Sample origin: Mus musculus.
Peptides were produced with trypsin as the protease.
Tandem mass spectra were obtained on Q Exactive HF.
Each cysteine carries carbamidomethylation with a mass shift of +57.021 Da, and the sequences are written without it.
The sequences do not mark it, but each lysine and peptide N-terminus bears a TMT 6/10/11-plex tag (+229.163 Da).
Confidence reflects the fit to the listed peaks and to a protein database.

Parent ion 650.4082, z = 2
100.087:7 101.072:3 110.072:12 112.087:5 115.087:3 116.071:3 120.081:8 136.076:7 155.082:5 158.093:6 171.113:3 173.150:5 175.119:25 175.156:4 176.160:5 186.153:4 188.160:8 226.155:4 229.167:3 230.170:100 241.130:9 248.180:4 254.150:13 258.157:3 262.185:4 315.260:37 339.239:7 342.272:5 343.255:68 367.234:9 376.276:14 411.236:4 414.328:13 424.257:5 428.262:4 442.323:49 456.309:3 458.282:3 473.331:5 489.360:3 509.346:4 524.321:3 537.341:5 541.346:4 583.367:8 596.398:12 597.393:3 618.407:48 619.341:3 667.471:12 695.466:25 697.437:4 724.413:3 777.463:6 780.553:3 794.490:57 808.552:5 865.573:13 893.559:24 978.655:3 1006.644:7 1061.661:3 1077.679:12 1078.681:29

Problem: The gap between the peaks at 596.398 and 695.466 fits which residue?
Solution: A difference of 99.068 is observed; it matches valine (V), residue mass 99.068.

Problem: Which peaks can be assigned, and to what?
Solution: 112.09 immonium R-NH3, 158.09 y1-NH3, 175.12 y1, 230.17 tag ion, 254.15 internal VPG, 258.16 y2-CH4SO, 315.26 a1, 343.26 b1, 367.23 internal PGVI, 414.33 a2, 424.26 internal PGVIG, 428.26 y4-CH4SO, 442.32 b2, 537.34 internal PGVIGL, 541.35 y5-CH4SO, 596.40 b4, 618.41 precursor-CH4SO++, 667.47 a5, 695.47 b5, 697.44 y7-CH4SO, 780.55 a6, 794.49 y8-CH4SO, 808.55 b6, 865.57 b7, 893.56 y9-CH4SO, 978.66 b8

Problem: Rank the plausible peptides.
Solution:
  IVPGVIGLM[Oxidation]R [near certain]

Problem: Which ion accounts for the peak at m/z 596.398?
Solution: The ion b4 gives the peak at m/z 596.398; it corresponds to the first 4 residues (IVPG), charge 1+.